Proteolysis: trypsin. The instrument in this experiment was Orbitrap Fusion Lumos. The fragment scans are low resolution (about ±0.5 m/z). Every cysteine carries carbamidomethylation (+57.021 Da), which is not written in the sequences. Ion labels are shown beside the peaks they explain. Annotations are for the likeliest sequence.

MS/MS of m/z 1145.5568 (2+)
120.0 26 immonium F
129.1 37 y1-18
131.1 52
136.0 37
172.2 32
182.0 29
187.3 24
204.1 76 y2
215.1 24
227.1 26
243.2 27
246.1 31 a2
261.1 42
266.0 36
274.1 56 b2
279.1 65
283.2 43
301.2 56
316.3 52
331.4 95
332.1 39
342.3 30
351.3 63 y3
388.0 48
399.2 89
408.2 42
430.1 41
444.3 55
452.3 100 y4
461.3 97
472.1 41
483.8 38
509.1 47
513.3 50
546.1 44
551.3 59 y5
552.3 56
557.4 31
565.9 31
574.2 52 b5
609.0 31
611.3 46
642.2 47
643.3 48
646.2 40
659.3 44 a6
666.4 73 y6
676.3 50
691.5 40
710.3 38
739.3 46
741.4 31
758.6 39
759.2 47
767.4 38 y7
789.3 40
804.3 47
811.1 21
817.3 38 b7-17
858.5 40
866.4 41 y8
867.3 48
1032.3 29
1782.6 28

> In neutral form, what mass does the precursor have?
It is 2289.099 Da, since (m/z − 1.00728) × 2 gives that value.

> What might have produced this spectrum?
LCNGEIFFITNDVTDVTFGK (near certain, 99%)

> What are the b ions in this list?
b2 and b5.